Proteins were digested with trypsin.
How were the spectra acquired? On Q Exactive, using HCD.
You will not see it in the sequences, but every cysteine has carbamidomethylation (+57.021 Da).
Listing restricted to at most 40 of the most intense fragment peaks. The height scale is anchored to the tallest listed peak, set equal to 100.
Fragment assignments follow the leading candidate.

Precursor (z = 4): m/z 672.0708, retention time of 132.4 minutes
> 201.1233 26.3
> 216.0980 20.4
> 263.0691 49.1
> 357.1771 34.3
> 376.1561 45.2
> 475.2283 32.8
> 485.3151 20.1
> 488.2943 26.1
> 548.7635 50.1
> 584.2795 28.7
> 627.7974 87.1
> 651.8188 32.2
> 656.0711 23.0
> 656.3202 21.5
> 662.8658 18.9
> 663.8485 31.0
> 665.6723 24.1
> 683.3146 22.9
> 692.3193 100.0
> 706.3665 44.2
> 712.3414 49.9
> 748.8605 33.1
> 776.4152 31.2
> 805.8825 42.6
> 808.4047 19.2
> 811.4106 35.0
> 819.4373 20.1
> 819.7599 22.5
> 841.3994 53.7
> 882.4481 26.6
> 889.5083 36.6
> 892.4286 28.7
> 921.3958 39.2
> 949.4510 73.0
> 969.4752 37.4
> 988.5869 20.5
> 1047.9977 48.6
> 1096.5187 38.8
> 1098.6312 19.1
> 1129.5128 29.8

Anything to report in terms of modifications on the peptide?
Yes, oxidation on M1.

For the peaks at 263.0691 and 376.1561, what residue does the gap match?
The interval measures 113.0870 and matches leucine or isoleucine (L/I), residue mass 113.0841.

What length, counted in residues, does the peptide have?
25 residues long.

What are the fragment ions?
692.3193 = y13 2+, 627.7974 = y12 2+, 949.4510 = y9, 841.3994 = y16 2+, 548.7635 = y10 2+, 263.0691 = b2, 1047.9977 = y20 2+, 376.1561 = b3, 706.3665 = y6, 805.8825 = y15 2+, 1096.5187 = y10, 357.1771 = internal NLE, 748.8605 = y14 2+, 475.2283 = y9 2+, 651.8188 = b12 2+, 892.4286 = y8, 584.2795 = y11 2+, 201.1233 = internal LS, 488.2943 = y4, 656.0711 = prec-CH4SO 4+, 683.3146 = y13-H2O 2+, 656.3202 = prec-CH4SO 4+ isotope, 808.4047 = y23 3+

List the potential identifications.
M(+15.99)DLSKPSTQANLESAFGGESMANRK
Probability: 0.99
Next best: none

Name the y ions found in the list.
y4, y6, y8, y9, y10, y11, y12, y13, y14, y15, y16, y20 and y23.

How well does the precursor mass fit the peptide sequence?
The error is +0.3 ppm, given a calculated m/z of 672.0706.

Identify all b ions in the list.
b2, b3 and b12.

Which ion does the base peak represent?
The peak at m/z 692.3193 belongs to y13 2+, i.e. the last 13 residues (ESAFGGESMANRK), charge 2+.